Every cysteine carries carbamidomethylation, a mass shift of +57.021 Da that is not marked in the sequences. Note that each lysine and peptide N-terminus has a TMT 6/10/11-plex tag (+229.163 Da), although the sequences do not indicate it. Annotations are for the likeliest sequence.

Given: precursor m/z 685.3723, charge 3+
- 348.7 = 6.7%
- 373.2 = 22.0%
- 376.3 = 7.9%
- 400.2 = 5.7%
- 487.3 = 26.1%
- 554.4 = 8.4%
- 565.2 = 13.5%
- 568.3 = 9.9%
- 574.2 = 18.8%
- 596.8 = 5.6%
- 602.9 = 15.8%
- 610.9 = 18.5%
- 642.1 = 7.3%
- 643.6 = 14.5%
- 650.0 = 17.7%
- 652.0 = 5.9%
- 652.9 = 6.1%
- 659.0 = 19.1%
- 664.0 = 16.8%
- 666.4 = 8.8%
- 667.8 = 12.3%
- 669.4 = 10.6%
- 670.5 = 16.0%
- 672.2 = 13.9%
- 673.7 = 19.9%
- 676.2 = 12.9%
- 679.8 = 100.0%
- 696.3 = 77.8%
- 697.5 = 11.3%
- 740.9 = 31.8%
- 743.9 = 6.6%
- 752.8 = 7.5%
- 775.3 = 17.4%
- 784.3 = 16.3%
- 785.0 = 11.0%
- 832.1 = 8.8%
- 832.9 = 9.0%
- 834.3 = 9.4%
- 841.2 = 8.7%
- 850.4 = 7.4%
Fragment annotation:
y3 373.2
y4 487.3
y5 574.2
y7 834.3
y10++ 602.9
y12++ 679.8
y13++ 743.9
b2 400.2
b4 568.3
b5 696.3
b5++ 348.7
b7 850.4
b10++ 610.9
b12++ 740.9
b13++ 784.3
b9++ or y9++ 554.4
b13-H2O++ or b6-H2O 775.3
b5 13C 697.5
First choice: LGPAQPGPCLFLSNPTR, probability 0.99
PTMs: only the fixed ones
Elemental formula: C89[13C]4H149N24[15N]O25S
Theoretical neutral mass: 2053.0982 Da
Explained intensity: 62%
Cleavages seen: 8 of 16
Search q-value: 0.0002
Protein match: C-Jun-amino-terminal kinase-interacting protein 2 (Mapk8ip2, Q9ERE9)
Location: 430-446
Precursor neutral mass: 2053.095 Da

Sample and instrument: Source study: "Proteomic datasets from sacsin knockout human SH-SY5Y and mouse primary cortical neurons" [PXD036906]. Source species: Mus musculus. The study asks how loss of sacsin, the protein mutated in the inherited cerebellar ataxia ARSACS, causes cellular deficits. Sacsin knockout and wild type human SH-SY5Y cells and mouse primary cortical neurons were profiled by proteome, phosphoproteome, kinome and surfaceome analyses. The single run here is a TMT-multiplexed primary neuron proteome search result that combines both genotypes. Proteins were digested with trypsin. The experiment used CID for fragmentation. Fragment m/z values are accurate only to about 0.5.